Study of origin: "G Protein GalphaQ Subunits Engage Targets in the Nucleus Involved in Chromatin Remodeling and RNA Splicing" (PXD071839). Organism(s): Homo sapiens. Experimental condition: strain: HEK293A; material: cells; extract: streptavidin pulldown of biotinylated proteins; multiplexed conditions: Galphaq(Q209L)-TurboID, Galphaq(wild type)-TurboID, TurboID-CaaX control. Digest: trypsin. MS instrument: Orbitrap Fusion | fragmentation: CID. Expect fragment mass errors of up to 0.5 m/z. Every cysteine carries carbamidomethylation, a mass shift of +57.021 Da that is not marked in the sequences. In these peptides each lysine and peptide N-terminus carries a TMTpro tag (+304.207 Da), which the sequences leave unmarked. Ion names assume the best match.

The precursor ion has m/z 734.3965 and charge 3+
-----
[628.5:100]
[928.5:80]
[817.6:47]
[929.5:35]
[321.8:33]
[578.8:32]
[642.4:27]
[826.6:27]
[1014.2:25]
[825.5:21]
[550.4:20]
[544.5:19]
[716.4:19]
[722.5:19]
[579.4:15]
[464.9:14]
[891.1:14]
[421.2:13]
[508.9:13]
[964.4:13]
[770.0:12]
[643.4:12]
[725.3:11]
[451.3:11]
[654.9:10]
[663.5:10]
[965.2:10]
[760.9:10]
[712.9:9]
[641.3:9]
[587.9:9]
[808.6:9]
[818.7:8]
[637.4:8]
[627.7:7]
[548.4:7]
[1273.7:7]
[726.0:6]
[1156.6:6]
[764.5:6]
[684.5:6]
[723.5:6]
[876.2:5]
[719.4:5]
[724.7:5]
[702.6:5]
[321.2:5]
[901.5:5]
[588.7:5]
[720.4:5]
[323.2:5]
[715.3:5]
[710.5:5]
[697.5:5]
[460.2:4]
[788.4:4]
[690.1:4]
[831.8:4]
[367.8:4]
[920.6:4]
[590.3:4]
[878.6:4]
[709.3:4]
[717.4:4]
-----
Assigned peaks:
ion	m/z
y3	421.2
y4	550.4
y5	663.5
y6	764.5
y10 2+	641.3
y11 2+	697.5
b3	709.3
b4	808.6
b7 2+	590.3
b8 2+	654.9
b9 2+	719.4
b10 2+	770.0
b11 2+	826.6
b12 2+	891.1
b13 2+	964.4
b14 2+	1014.2
b2-NH3	579.4
b9-H2O 2+	710.5
b10-H2O 2+	760.9
b11-H2O 2+	817.6
Assignment: YQLVLEEEETIEFVR
Confidence: very likely
Runners-up: none in contention
Modified residues: only the fixed ones; Elemental formula: C94[13C]7H158N20[15N]2O32; Precursor error: +4.0 ppm; Intensity explained: 30%; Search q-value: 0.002; Source protein: Pre-mRNA-splicing factor ATP-dependent RNA helicase DHX16 (DHX16, O60231); Location: 353-367; Protein's organism: Homo sapiens; Neutral mass: 2200.168 Da; Order not fixed by the main ion series: Y1-L3